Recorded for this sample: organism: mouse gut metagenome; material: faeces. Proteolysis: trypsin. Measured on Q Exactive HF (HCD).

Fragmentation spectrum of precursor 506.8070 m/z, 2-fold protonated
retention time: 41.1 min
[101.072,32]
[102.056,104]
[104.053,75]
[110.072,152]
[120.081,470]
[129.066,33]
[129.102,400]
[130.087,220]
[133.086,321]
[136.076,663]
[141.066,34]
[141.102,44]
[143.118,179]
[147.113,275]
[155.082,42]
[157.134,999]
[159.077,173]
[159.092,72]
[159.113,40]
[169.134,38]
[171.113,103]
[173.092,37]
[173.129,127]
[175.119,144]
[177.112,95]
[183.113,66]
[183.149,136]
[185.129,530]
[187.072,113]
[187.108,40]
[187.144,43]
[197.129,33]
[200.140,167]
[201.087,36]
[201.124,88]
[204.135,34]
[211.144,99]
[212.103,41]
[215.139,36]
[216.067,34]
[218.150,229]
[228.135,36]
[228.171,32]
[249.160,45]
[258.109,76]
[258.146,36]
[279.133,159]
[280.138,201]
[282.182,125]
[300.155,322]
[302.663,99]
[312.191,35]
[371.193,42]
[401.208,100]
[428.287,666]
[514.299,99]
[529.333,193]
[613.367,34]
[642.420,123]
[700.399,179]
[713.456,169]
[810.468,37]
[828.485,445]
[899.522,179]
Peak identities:
| m/z | ion |
|---|---|
| 147.113 | y1 |
| 218.150 | y2 |
| 428.287 | y4 |
| 529.333 | y5 |
| 642.420 | y6 |
| 713.456 | y7 |
| 828.485 | y8 |
| 899.522 | y9 |
| 185.129 | b2 |
| 300.155 | b3 |
| 371.193 | b4 |
| 129.102 | y1-H2O |
| 130.087 | y1-NH3 |
| 200.140 | y2-H2O |
| 201.124 | y2-NH3 |
| 810.468 | y8-H2O |
| 157.134 | a2 |
| 159.077 | AD-CO internal |
| 183.149 | PL-CO internal |
| 187.072 | AD internal |
| 187.144 | LT-CO internal |
| 197.129 | LT-H2O internal |
| 211.144 | PL internal |
| 215.139 | LT internal |
| 258.109 | ADA internal |
| 282.182 | PLA internal |
| 312.191 | LTP internal |
First choice: LADALTPLAK
How sure: confident
PTMs: none; Molecular formula: C46H81N11O14; Calculated monoisotopic mass: 1011.5964 Da; Mass error: +3.0 ppm; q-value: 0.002; Precursor neutral mass: 1011.599 Da; Stretches of unproven order: P7-L8